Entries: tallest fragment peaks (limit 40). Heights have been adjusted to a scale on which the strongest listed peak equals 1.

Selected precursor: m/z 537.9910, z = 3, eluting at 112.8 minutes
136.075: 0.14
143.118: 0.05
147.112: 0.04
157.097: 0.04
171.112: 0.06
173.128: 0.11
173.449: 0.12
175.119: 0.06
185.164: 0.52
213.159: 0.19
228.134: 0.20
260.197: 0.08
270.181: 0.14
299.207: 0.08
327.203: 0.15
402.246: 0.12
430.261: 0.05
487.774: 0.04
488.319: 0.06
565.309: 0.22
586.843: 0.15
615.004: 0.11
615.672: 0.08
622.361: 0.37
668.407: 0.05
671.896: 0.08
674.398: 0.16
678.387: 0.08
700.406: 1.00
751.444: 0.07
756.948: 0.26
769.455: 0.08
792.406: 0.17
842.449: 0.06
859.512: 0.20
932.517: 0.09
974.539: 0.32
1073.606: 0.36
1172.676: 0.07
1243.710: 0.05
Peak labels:
175.119	y1 +R
488.319	y4 +SII
674.398	y5 +W
859.512	y7 +GK
430.261	y7²⁺
974.539	y8 +D
487.774	y8²⁺
1073.606	y9 +V
1172.676	y10 +V
586.843	y10²⁺
1243.710	y11 +A
622.361	y11²⁺
671.896	y12²⁺ +V
700.406	y13²⁺ +G
756.948	y14²⁺ +L
213.159	b2 +VL
270.181	b3 +G
185.164	a2
143.118	int LG-CO
157.097	int GV
171.112	int LG
228.134	int GVA
327.203	int GVAV
ID: VLGVAVVDGKWSIIR [0.99]
Calculated monoisotopic mass: 1610.9508 Da; Precursor mass error: +0.2 ppm; Intensity explained: 73%; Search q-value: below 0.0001; Protein match: Aminoglycoside phosphotransferase family protein (WMQ36_26795, A0ABV1DDW3); Protein's organism: Enterocloster hominis; Precursor neutral mass: 1610.951 Da; Order taken from the database: G9-K10, S12-I14
Likely interfering peptide: RVEIGLTYIYGIGR (3+), giving y4 402.246, y5 565.309, b6 668.407, b7 769.455, b8 932.517

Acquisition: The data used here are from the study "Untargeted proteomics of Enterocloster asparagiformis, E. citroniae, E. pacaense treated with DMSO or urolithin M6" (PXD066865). Digestion protease: trypsin. Acquisition instrument: Orbitrap Fusion.